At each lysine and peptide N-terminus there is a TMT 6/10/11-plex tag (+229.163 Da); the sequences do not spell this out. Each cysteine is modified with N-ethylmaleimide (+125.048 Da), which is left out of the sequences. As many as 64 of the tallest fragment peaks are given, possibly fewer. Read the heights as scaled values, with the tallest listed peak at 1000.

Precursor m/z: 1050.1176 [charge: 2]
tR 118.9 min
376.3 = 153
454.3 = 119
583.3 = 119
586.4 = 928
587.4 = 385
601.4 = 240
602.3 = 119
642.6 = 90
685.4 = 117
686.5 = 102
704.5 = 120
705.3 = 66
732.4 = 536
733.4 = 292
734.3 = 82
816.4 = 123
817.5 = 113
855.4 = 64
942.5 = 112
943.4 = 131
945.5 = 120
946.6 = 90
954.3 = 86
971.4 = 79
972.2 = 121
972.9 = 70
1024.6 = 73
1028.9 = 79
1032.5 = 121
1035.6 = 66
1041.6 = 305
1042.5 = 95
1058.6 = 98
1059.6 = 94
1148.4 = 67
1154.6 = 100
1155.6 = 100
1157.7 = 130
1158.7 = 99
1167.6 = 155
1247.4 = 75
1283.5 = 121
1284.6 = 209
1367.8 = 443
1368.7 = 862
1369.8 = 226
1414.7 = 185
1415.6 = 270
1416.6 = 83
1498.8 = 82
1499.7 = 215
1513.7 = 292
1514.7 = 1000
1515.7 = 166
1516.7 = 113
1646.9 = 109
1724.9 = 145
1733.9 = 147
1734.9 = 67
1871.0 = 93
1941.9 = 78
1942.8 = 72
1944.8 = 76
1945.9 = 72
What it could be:
* HSFMPIVLEMVPLK [99%]
Chemical formula: C93[13C]8H165N19[15N]2O22S2
Calculated monoisotopic mass: 2098.2089 Da
Precursor error: +5.6 ppm
Bond coverage: 10 of 13
Neutral mass: 2098.221 Da
Residues the ladder does not order: H1-S2, P5-I6, P12-L13
Fragment assignments:
376.3 = 153 = y1
454.3 = 119 = b2
583.3 = 119 = b3-H2O
586.4 = 928 = y3
587.4 = 385 = y3 iso1
601.4 = 240 = b3
602.3 = 119 = b3 iso1
642.6 = 90 = n/a
685.4 = 117 = y4
686.5 = 102 = n/a
704.5 = 120 = a4
705.3 = 66 = n/a
732.4 = 536 = b4
733.4 = 292 = b4 iso1
734.3 = 82 = n/a
816.4 = 123 = y5
817.5 = 113 = n/a
855.4 = 64 = n/a
942.5 = 112 = b6
943.4 = 131 = n/a
945.5 = 120 = y6
946.6 = 90 = y6 iso1
954.3 = 86 = n/a
971.4 = 79 = n/a
972.2 = 121 = n/a
972.9 = 70 = n/a
1024.6 = 73 = n/a
1028.9 = 79 = n/a
1032.5 = 121 = n/a
1035.6 = 66 = n/a
1041.6 = 305 = n/a
1042.5 = 95 = n/a
1058.6 = 98 = y7
1059.6 = 94 = n/a
1148.4 = 67 = n/a
1154.6 = 100 = b8
1155.6 = 100 = n/a
1157.7 = 130 = y8
1158.7 = 99 = y8 iso1
1167.6 = 155 = n/a
1247.4 = 75 = n/a
1283.5 = 121 = b9
1284.6 = 209 = n/a
1367.8 = 443 = y10
1368.7 = 862 = n/a
1369.8 = 226 = n/a
1414.7 = 185 = b10
1415.6 = 270 = n/a
1416.6 = 83 = n/a
1498.8 = 82 = y11
1499.7 = 215 = n/a
1513.7 = 292 = b11
1514.7 = 1000 = n/a
1515.7 = 166 = n/a
1516.7 = 113 = n/a
1646.9 = 109 = n/a
1724.9 = 145 = n/a
1733.9 = 147 = n/a
1734.9 = 67 = n/a
1871.0 = 93 = n/a
1941.9 = 78 = n/a
1942.8 = 72 = n/a
1944.8 = 76 = n/a
1945.9 = 72 = n/a

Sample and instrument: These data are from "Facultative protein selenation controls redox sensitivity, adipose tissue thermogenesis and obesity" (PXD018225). Taxon: Mus musculus. Digestion of the proteins employed trypsin. The instrument in this experiment was LTQ Orbitrap Velos; ions were fragmented by CID. The fragment scans are low resolution (about ±0.5 m/z).